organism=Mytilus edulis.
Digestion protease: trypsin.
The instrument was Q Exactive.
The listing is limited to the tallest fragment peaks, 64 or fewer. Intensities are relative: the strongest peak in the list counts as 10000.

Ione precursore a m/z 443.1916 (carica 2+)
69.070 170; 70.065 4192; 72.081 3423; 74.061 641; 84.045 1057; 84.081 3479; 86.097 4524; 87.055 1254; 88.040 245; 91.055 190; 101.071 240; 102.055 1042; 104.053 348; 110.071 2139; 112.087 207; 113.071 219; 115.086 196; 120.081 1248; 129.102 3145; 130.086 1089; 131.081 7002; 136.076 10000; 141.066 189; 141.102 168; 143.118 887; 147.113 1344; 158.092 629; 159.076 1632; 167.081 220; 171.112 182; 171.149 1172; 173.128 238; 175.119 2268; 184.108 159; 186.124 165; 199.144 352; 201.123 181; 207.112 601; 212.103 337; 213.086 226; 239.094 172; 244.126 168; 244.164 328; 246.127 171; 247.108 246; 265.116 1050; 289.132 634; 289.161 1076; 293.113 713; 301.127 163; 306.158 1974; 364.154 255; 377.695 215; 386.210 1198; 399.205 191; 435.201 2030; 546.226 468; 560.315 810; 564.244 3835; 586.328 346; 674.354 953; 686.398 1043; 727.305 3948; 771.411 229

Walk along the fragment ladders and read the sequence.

The neutral mass calculated from the precursor m/z 443.1916 and charge 2+ is 884.369 Da.

y series (read from the C-terminus; start 19.018, water plus a proton):
y1 175.119: +156.101 = R
y2 306.158: +131.039 = M
y3 435.201: +129.043 = E
y4 564.244: +129.043 = E
y5 727.305: +163.061 = Y
Subtracting the last y ion from MH+: 158.07 = a mass that would fit A + S, or G + T

Partial sequence: [158.07 Da]YEEMR.

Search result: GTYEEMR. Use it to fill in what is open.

158.07: GT, 158.069 by calculation
Peptide mass: 884.370 Da (calculated).

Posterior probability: 0.99
Assigned peaks: imm T (74.061), imm E-H2O (84.045), imm E (102.055), imm M (104.053), imm R-NH3 (112.087), a2 (131.081), imm Y (136.076), b2-H2O (141.066), y1-NH3 (158.092), b2 (159.076), y1 (175.119), internal-TY-H2O (247.108), internal-TY (265.116), y2-NH3 (289.132), internal-YE (293.113), y2 (306.158), y5^2+ (364.154), y3 (435.201), y4-H2O (546.226), y4 (564.244), y5 (727.305)